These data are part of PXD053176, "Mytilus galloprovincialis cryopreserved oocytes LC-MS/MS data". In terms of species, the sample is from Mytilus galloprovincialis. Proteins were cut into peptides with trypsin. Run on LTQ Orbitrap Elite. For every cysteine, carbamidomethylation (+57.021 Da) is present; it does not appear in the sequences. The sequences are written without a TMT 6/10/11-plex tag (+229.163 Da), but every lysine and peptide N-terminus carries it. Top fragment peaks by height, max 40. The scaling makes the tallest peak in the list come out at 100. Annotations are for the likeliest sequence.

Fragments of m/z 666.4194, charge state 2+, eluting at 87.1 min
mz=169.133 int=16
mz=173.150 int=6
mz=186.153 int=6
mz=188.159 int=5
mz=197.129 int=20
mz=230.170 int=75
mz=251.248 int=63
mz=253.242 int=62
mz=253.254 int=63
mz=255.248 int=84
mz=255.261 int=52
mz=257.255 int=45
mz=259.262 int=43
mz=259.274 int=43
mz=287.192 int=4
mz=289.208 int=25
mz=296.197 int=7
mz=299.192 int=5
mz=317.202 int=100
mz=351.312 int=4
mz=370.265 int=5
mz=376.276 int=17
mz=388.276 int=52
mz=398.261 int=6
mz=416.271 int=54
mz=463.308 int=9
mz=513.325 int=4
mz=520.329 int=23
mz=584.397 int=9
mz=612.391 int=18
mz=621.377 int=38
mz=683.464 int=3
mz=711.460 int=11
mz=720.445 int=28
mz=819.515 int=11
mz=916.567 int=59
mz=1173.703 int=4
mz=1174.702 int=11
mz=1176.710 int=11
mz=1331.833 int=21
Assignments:
y1 +K 376.276
y2 +S 463.308
y3 +G 520.329
y4 +T 621.377
y5 +V 720.445
y6 +V 819.515
y7 +P 916.567
b1 +S 317.202
b2 +V 416.271
b3 +P 513.325
b4 +V 612.391
b5 +V 711.460
b2-H2O 398.261
a1 289.208
a2 388.276
a4 584.397
a5 683.464
parent 1331.833
internal-VP-CO 169.133
internal-VP 197.129
internal-VPV 296.197
tag ion 230.170
Assignment: SVPVVTGSK, probability 99%
PTMs: only the fixed ones | Monoisotopic mass: 1330.8226 Da | Mass error: +1.2 ppm | Intensity explained: 54% | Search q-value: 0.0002 | Source protein: Prohibitin (MGAL_10B041228, A0A8B6G5S6) | Protein positions: 73-81 | Precursor neutral mass: 1330.824 Da | Residues whose order the peaks leave open: none